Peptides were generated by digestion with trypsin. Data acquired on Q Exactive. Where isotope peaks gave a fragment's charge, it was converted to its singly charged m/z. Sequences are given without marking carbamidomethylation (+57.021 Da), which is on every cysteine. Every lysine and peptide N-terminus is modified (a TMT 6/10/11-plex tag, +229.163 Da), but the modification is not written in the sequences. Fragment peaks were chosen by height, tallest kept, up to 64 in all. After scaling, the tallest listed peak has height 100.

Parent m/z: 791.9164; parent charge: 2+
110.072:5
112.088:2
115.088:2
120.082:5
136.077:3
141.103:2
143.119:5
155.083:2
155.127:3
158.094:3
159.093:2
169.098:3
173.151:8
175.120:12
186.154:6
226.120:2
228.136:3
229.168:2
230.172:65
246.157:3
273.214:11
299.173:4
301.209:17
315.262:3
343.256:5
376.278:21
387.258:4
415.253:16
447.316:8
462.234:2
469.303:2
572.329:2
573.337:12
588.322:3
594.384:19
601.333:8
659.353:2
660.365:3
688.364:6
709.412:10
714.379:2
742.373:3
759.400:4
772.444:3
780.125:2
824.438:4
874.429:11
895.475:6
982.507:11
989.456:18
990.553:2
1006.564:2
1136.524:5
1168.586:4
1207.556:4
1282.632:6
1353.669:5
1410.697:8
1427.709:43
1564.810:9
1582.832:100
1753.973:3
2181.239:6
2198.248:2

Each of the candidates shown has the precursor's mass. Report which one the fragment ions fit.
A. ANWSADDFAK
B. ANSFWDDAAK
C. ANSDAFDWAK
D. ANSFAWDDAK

Option A.

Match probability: 99%
Interpreted peaks: y1 = 376.28 | y2 = 447.32 | y3 = 594.38 | y4 = 709.41 | y5 = 824.44 | y6 = 895.48 | y7 = 982.51 | y8 = 1168.59 | y9 = 1282.63 | b1 = 301.21 | b2 = 415.25 | b3 = 601.33 | b4 = 688.36 | b5 = 759.40 | b6 = 874.43 | b7 = 989.46 | b8 = 1136.52 | b9 = 1207.56 | b5-NH3 = 742.37 | a1 = 273.21 | a2 = 387.26 | a3 = 573.34 | a4 = 660.37 | p = 1582.83 | immonium F = 120.08 | immonium W = 159.09 | tag ion = 230.17